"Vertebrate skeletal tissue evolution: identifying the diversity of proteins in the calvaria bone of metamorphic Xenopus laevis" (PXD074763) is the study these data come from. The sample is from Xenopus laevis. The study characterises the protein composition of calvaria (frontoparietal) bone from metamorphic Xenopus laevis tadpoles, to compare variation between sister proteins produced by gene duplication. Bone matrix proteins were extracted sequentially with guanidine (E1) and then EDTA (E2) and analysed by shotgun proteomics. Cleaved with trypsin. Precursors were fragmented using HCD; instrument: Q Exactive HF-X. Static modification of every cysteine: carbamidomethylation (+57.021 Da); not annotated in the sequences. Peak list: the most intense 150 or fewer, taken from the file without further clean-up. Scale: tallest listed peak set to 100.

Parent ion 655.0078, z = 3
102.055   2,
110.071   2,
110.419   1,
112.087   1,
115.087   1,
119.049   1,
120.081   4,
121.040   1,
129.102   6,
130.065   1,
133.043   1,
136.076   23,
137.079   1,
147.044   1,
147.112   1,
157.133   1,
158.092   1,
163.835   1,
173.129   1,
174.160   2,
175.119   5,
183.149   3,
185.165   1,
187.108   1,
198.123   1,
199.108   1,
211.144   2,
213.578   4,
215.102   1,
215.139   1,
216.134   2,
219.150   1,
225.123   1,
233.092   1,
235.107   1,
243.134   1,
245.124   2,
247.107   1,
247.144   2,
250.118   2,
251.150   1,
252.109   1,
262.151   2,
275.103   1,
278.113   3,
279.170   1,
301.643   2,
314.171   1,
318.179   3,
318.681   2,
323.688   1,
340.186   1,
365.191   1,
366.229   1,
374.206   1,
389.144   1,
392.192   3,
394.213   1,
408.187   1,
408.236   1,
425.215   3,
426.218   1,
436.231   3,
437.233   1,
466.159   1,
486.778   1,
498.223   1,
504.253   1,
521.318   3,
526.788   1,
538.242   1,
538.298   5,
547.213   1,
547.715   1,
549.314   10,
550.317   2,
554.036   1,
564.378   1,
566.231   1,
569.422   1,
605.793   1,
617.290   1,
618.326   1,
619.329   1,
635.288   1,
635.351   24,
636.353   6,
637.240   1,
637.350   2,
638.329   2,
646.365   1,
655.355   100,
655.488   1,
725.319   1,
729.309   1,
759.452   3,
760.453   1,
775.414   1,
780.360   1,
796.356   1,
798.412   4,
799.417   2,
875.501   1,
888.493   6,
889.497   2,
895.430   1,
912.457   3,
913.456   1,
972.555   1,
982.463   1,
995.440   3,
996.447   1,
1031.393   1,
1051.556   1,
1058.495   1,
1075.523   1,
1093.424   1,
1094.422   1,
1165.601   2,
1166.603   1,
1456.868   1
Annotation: y1 = 175.119, y2 = 262.151, y3 = 425.215, y4 = 538.298, y5 = 635.351, y5 2+ = 318.179, y6 = 798.412, y7 = 912.457, y8 = 1075.523, b4 = 436.231, b5 = 549.314, b6 = 646.365, b6 2+ = 323.688, b7 = 759.452, b8 = 888.493, b9 = 1051.556, b10 = 1165.601, y1-NH3 = 158.092, y2-NH3 = 245.124, y3-NH3 = 408.187, y5-NH3 = 618.326, y7-NH3 = 895.430, y8-NH3 = 1058.495, a2 = 157.133, a4 = 408.236, a5 = 521.318, int(LP-CO) = 183.149, int(LP) = 211.144, int(LE-CO) = 215.139, int(LE-H2O) = 225.123, int(LE) = 243.134, int(YN-CO) = 250.118, int(HL) = 251.150, int(NH) = 252.109, int(YN) = 278.113, int(PLE) = 340.186, int(LNH) = 365.191, int(YPL) = 374.206, int(PLEYN) = 617.290, int(PLEYNY) = 780.360, immonium E = 102.055, immonium H = 110.071, immonium R-NH3 = 112.087, immonium Y = 136.076, immonium Y M+1 = 137.079, y5 2+ M+1 = 318.681, y3 M+1 = 426.218, b4 M+1 = 437.233, b5 M+1 = 550.317, y5-NH3 M+1 = 619.329, y5 M+1 = 636.353, b7 M+1 = 760.453, y6 M+1 = 799.417, b8 M+1 = 889.497, y7 M+1 = 913.456, b10 M+1 = 1166.603
Proposed peptide: ALNHLPLEYNYPLYSR (99%)
Mods: none | Chemical formula: C92H135N23O25 | Precursor mass error: +0.8 ppm | Matched intensity: 47% | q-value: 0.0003 | Measured neutral mass: 1962.002 Da | Order not shown by the fragments: A1-H4